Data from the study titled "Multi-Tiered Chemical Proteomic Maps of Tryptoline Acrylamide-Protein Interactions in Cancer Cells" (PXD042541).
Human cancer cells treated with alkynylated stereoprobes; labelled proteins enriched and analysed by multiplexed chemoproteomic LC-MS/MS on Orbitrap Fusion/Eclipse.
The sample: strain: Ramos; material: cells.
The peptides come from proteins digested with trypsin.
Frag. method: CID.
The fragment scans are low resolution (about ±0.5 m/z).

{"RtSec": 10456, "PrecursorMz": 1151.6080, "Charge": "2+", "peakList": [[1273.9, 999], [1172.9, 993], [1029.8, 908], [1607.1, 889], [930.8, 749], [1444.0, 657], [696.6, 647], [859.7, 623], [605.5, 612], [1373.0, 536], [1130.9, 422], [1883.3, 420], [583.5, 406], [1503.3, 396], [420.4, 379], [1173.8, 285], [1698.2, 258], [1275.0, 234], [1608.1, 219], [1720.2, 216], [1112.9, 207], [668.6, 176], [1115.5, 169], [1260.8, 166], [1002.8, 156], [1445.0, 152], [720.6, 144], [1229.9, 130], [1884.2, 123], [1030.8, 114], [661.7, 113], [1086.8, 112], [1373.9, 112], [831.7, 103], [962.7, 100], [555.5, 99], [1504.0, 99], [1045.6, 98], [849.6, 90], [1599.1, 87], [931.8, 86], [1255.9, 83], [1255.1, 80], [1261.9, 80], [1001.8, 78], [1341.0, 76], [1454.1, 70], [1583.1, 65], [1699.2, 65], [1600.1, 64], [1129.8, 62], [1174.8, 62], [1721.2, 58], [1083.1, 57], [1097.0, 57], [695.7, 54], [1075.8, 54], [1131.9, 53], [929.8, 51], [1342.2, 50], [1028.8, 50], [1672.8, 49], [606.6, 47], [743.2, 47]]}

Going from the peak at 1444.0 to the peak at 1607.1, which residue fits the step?
Delta = 163.1; match: tyrosine (Y) (residue mass 163.1).

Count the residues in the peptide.
Peptide length = 17 residues.

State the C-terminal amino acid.
Arginine (R)

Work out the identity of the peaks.
420.4	b1
555.5	a2
583.5	b2
605.5	y5
606.6	y5 M+1
668.6	a3
696.6	b3
720.6	y6
831.7	a4 or y7-H2O
849.6	y7
859.7	b4
930.8	b5
931.8	b5 M+1
962.7	y8
1001.8	a6
1029.8	b6
1030.8	b6 M+1
1075.8	y9
1112.9	b7-H2O
1130.9	b7
1131.9	b7 M+1
1172.9	y10
1173.8	y10 M+1
1255.9	y11-H2O
1273.9	y11
1275.0	y11 M+1
1341.0	b9
1342.2	b9 M+1
1373.0	y12
1373.9	y12 M+1
1444.0	y13
1445.0	y13 M+1
1454.1	b10
1583.1	b11
1607.1	y14
1608.1	y14 M+1
1698.2	b12
1699.2	b12 M+1
1720.2	y15
1721.2	y15 M+1
1883.3	y16
1884.2	y16 M+1

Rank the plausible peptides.
[TMTpro]-DYIYAVTPLLEDALMDR
Posterior probability: 0.99
Competing matches: -

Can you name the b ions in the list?
b1, b2, b3, b4, b5, b6, b7, b9, b10, b11 and b12.

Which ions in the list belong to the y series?
y5, y6, y7, y8, y9, y10, y11, y12, y13, y14, y15 and y16.

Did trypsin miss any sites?
No site was missed.

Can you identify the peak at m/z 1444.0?
m/z 1444.0 is assigned as y13, that is, the last 13 residues (AVTPLLEDALMDR), charge 1+.